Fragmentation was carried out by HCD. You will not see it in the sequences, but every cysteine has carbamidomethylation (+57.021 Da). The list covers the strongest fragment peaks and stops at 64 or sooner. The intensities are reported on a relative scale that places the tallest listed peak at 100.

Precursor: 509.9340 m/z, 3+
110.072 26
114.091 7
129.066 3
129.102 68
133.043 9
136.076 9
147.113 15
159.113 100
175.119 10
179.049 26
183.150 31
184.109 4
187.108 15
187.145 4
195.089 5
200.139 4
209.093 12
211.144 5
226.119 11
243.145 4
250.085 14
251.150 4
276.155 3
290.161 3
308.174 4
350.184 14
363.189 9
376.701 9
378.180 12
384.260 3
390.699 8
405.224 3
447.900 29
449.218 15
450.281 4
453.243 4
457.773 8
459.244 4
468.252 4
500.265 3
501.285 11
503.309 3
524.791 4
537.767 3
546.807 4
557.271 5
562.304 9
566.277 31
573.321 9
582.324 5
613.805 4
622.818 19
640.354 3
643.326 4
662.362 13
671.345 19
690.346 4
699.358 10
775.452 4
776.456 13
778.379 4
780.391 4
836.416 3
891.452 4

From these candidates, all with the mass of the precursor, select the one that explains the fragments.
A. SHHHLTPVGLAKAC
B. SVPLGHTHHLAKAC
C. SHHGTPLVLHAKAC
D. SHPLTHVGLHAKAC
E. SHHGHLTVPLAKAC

Final answer: B, SVPLGHTHHLAKAC. Counting the matched b and y ions gives 5 for A, 13 for B, 6 for C, 6 for D and 5 for E.

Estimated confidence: confident, 99%
Peaks accounted for: 159.113 is a2; 566.277 is y10(2+); 183.150 is int(PL-28); 447.900 is y12(3+); 110.072 is Imm-H; 179.049 is y1; 671.345 is y12(2+); 622.818 is y11(2+); 187.108 is b2; 449.218 is y4; 250.085 is y2; 350.184 is y6(2+); 378.180 is y3; 699.358 is y6; 562.304 is y5; 133.043 is Imm-C(cam); 195.089 is int(GH); 557.271 is y10-18(2+); 211.144 is int(PL); 643.326 is int(PLGHTH); 251.150 is int(HL); 308.174 is int(LGH); 450.281 is int(HLAK); 200.139 is int(AK); 459.244 is int(HHLA); 537.767 is y9(2+); 405.224 is int(PLGH); 836.416 is y7; 384.260 is int(LAKA)